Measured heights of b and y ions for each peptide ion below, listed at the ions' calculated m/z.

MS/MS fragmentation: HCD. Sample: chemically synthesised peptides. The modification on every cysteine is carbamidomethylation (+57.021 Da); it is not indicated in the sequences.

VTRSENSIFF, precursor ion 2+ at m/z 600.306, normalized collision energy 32
166.086 = 38 [y1], 313.155 = 71 [y2], 357.224 = 4 [b3], 573.299 = 4 [b5], 687.342 = 9 [b6], 756.356 = 18 [y6]
774.374 = 80 [b7], 887.458 = 100 [b8], 1034.526 = 19 [b9]

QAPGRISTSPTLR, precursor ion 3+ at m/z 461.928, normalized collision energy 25
175.119 = 3 [y1], 200.103 = 6 [b2], 243.655 = 8 [y4++], 287.171 = 2 [y5++], 288.203 = 1 [y2], 389.251 = 3 [y3]
406.225 = 1 [b8++], 486.303 = 17 [y4], 515.804 = 1 [y9++], 544.315 = 5 [y10++], 573.336 = 4 [y5], 592.841 = 100 [y11++]
605.333 = 1 [b12++], 628.359 = 4 [y12++], 674.383 = 3 [y6], 761.415 = 1 [y7], 874.499 = 1 [y8]

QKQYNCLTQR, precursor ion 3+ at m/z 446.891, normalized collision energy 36
175.119 = 30 [y1], 202.616 = 1 [y3++], 257.161 = 3 [b2], 303.178 = 18 [y2], 331.666 = 1 [b5++], 385.219 = 3 [b3]
404.225 = 100 [y3], 517.309 = 36 [y4], 548.283 = 2 [b4], 662.326 = 3 [b5], 677.340 = 21 [y5], 791.383 = 7 [y6]
954.446 = 4 [y7], 1082.505 = 2 [y8]

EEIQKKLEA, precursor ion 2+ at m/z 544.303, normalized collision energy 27
219.098 = 18 [y2], 259.092 = 100 [b2], 332.182 = 12 [y3], 358.719 = 9 [y6++], 372.177 = 19 [b3], 415.261 = 100 [y7++]
435.258 = 13 [b7++], 460.277 = 38 [y4], 479.782 = 44 [y8++], 499.779 = 91 [b8++], 588.372 = 61 [y5], 716.430 = 67 [y6]
756.425 = 19 [b6], 829.514 = 69 [y7], 869.509 = 38 [b7]

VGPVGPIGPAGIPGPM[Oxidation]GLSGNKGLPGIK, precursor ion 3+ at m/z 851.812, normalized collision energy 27
147.113 = 9 [y1], 157.097 = 2 [b2], 159.113 = 1 [y3++], 254.150 = 22 [b3], 260.197 = 2 [y2], 353.218 = 13 [b4]
410.240 = 25 [b5], 414.271 = 30 [y4], 485.788 = 2 [y10++], 507.293 = 3 [b6], 584.377 = 5 [y6], 620.377 = 17 [b7]
677.398 = 12 [b8], 692.884 = 8 [y14++], 721.395 = 4 [y15++], 769.922 = 100 [y16++], 826.464 = 3 [y17++], 845.488 = 6 [b10]
854.974 = 6 [y18++], 883.536 = 4 [y9], 902.509 = 5 [b11], 939.019 = 29 [y20++], 967.530 = 27 [y21++], 970.568 = 7 [y10]
1015.594 = 23 [b12], 1024.072 = 4 [y22++], 1070.583 = 4 [b24++], 1072.598 = 27 [y23++], 1101.109 = 26 [y24++], 1140.674 = 4 [y12]
1538.836 = 12 [y16]